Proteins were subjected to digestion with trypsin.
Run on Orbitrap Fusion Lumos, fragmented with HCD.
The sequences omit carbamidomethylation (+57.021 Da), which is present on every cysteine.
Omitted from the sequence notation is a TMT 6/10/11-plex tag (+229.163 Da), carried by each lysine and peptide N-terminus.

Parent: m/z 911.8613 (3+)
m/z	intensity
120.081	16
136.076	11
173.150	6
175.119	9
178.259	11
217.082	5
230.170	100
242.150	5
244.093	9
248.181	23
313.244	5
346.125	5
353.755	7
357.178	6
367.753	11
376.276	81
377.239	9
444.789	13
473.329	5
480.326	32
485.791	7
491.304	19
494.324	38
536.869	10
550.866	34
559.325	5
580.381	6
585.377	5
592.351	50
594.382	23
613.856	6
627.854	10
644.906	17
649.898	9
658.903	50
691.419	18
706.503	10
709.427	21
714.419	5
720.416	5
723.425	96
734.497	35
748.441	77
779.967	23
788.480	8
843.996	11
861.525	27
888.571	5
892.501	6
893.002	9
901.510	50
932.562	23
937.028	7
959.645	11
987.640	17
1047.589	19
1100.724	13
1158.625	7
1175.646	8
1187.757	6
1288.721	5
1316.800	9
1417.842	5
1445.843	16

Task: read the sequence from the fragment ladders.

Neutral mass 2732.562 Da (precursor m/z 911.8613, 3+).

Series: y; read from: C-terminus; start: water plus a proton (19.018):
y1 376.276: +357.258 = K(+229.16)
y2 491.304: +115.028 = D
y3 592.351: +101.047 = T
y4 691.419: +99.068 = V
y5 748.441: +57.022 = G
y6 861.525: +113.084 = L/I
y7 932.562: +71.037 = A
y8 1047.589: +115.027 = D
y9 1175.646: +128.057 = Q
y10 1288.721: +113.075 = L/I
Between the last y ion and the whole peptide (MH+): 1444.85 = a gap of unknown composition

b series, read from the N-terminus, starting from a proton (1.007):
b1 377.239: +376.232 = F with the terminal +229.16
b2 734.497: +357.258 = K(+229.16)
b4 888.571: +154.074 = possibly G + P (order not shown)
b5 987.640: +99.069 = V
b6 1100.724: +113.084 = L/I
b7 1187.757: +87.033 = S
b8 1316.800: +129.043 = E
b9 1445.843: +129.043 = E

From these steps alone: FK[154.074]VLSEELQDALGVTDK. L stands for leucine or isoleucine, which have the same mass.

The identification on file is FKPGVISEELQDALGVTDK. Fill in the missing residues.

PG accounts for the 154.074 gap (calc. 154.074).
Total: 2732.557 Da calculated, 2732.562 Da from the precursor.

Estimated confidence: 99%
Annotation: {"tag ion": 230.170, "b9(2+)": 723.425, "y1": 376.276, "y5": 748.441, "y3": 592.351, "b8(2+)": 658.903, "b12(2+)": 901.510, "b5(2+)": 494.324, "b2": 734.497, "b6(2+)": 550.866, "y6": 861.525, "y7": 932.562, "b7(2+)": 594.382, "b10(2+)": 779.967, "y2": 491.304, "y8": 1047.589, "y4": 691.419, "b5": 987.640, "b9": 1445.843, "immonium F": 120.081, "b6": 1100.724, "b4(2+)": 444.789, "b11(2+)": 843.996, "b2(2+)": 367.753, "a5": 959.645, "a2": 706.503, "b12-17(2+)": 893.002, "b8-18(2+)": 649.898, "b1": 377.239, "b8": 1316.800, "internal-QD": 244.093, "y9": 1175.646, "b13(2+)": 937.028, "y9-17": 1158.625, "b12-18(2+)": 892.501, "internal-LQD": 357.178, "b7": 1187.757, "b9-18(2+)": 714.419, "a9": 1417.842, "b7-18(2+)": 585.377, "y10": 1288.721, "b4": 888.571, "internal-SEE": 346.125, "internal-LQ": 242.150, "internal-SE": 217.082}